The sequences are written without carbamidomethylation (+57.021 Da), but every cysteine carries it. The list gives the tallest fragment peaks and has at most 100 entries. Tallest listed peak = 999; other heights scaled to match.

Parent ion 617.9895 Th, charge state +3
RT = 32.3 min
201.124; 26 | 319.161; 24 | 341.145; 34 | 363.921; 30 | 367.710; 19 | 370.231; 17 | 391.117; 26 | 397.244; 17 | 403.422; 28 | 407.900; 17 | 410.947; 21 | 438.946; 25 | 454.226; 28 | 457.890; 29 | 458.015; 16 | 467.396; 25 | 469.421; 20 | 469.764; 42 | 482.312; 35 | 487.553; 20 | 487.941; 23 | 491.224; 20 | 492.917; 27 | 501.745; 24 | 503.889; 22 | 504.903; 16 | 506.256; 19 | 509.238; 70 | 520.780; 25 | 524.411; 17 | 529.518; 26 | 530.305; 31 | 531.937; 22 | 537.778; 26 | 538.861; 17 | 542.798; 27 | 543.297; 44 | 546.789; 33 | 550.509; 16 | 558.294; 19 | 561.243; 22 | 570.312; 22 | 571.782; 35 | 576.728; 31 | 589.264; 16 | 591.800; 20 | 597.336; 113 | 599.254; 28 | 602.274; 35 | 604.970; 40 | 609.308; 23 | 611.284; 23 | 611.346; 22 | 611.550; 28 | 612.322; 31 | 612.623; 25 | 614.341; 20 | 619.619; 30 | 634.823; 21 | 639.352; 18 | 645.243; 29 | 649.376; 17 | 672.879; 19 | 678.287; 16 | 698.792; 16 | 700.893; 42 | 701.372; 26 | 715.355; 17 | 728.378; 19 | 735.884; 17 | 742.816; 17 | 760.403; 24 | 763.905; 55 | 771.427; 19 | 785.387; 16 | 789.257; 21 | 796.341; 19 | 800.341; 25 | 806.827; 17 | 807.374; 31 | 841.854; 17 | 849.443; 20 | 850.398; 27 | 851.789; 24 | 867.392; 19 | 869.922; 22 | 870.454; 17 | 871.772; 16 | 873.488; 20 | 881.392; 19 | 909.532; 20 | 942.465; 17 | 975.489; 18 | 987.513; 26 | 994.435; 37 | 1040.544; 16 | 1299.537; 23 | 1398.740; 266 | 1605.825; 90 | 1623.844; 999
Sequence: IDPGAPADKNLYDLPPR
Match confidence: firm, 99%
Modifications: none | Calculated monoisotopic mass: 1850.9527 Da | Mass error: -3.2 ppm | Bond coverage: 8 of 16 | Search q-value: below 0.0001 | Source protein: Glutamine synthetase (glnA, A0A0H3C9D7) | Location: 387-403 | Organism: Caulobacter vibrioides
Peak assignments: 1623.844 = y15; 1398.740 = y12; 597.336 = y5; 1605.825 = y15-H2O; 509.238 = internal-PGAPAD; 763.905 = y14 2+; 482.312 = y4; 341.145 = internal-DPGA; 546.789 = b11 2+; 612.322 = precursor-NH3 3+; 454.226 = b5; 201.124 = a2; 537.778 = b11-H2O 2+; 987.513 = y8; 760.403 = y6; 873.488 = y7; 639.352 = internal-PADKNL

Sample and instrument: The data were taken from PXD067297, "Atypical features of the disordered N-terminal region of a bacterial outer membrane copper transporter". This sample is of Caulobacter vibrioides NA1000 origin. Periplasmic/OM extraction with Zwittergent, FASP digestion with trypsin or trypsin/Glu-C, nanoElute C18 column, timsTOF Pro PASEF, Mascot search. Sample conditions: strain: NA1000; medium: PYE. The peptides come from proteins digested with trypsin. Instrument of acquisition: timsTOF Pro.